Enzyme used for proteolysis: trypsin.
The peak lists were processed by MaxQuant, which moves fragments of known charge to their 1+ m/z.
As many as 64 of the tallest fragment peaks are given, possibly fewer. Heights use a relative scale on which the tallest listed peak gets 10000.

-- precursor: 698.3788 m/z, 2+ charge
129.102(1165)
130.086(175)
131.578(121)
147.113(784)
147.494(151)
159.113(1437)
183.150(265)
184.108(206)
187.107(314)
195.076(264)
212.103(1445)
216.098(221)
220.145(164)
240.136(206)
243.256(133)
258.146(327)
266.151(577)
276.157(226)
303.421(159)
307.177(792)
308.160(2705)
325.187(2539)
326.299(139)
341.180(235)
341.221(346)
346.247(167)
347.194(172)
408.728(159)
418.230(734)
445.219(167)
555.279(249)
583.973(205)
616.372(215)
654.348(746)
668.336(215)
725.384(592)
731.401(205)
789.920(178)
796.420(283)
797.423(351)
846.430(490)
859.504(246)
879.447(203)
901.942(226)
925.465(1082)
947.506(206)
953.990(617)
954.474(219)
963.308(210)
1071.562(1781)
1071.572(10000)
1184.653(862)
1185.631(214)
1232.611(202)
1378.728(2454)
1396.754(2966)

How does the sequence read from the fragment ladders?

The neutral mass calculated from the precursor m/z 698.3788 and charge 2+ is 1394.743 Da.

The y-ion series, read from the C-terminus, with a start of 19.018 (water plus a proton):
y1 147.113: +128.095 = K
y2 276.157: +129.044 = E
y3 347.194: +71.037 = A
y4 418.230: +71.036 = A
y6 616.372: +198.142 = possibly V + V
y7 731.401: +115.029 = D
y? 1071.572: +340.171 = residues not identified by this step
y? 1184.653: +113.081 = L/I
The gap from the last y ion to the whole peptide (MH+) is 211.10, which corresponds to a gap (could be N + P, in either order)

b-ion series, N-terminus onward, starting at 1.007 (a proton):
b2 212.103: +211.096 = a gap (could be N + P, in either order)
b3 325.187: +113.084 = L/I

Sequence with mass gaps: <211.096>L<340.171>D<198.142>AAEK. L stands for leucine or isoleucine, which have the same mass.

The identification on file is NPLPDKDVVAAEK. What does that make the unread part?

211.096 Da is NP, whose residues add up to 211.096.
340.171 Da is PDK, whose residues add up to 340.175.
198.142 Da is VV, whose residues add up to 198.137.
Total: 1394.741 Da calculated, 1394.743 Da from the precursor.

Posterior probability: 99%
Fragment annotation: y1-18 at 129.102; y1-17 at 130.086; y1 at 147.113; a2 at 184.108; b2-17 at 195.076; b2 at 212.103; y2-18 at 258.146; y2 at 276.157; b3-18 at 307.177; b3-17 at 308.160; b3 at 325.187; internal PDK at 341.180; internal VVAA at 341.221; y3 at 347.194; y4 at 418.230; internal PDKDV at 555.279; y6 at 616.372; internal PDKDVV at 654.348; y7 at 731.401; y10 at 1071.572; y11 at 1184.653; b12-17 at 1232.611